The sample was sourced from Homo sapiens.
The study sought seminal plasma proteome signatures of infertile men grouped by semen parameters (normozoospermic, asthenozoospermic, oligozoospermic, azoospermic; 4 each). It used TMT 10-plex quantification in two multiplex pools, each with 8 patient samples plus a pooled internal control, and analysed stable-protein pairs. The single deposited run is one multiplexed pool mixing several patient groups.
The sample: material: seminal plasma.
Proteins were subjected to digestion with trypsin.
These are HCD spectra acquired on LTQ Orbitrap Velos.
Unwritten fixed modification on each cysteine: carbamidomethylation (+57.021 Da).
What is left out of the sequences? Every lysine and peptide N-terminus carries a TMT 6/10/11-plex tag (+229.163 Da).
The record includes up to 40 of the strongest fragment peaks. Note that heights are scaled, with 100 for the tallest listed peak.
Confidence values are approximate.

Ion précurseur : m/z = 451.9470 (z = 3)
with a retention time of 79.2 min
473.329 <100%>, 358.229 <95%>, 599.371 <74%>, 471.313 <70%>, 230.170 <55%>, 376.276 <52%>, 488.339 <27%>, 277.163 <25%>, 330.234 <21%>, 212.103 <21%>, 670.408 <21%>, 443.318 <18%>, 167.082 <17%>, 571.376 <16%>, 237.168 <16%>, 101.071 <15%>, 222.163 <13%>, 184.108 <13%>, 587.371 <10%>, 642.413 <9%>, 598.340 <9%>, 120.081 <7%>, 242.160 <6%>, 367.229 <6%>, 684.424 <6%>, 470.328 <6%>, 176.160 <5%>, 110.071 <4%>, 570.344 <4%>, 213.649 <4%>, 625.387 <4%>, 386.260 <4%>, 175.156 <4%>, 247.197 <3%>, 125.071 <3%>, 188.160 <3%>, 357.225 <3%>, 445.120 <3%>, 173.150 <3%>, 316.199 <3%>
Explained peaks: 376.276 y1; 473.329 y2; 237.168 y2 2+; 587.371 y3; 684.424 y4; 358.229 b1; 471.313 b2; 599.371 b3; 670.408 b4; 570.344 y3-NH3; 330.234 a1; 443.318 a2; 571.376 a3; 642.413 a4; 184.108 int. PN-CO; 212.103 int. PN; 101.071 imm Q; 230.170 intact tag
Candidate: QIQAPNPK, probability 0.99
Modifications: only the fixed ones
Chemical formula: C55[13C]8H106N14[15N]2O16
Precursor error: +0.7 ppm
Explained intensity: 79%
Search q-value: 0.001
Protein match: Semenogelin-1 (SEMG1, P04279)
Position in protein: 387-394
Taxon: Homo sapiens
Precursor neutral mass: 1352.819 Da
Peptide ends: one end was not made by the enzyme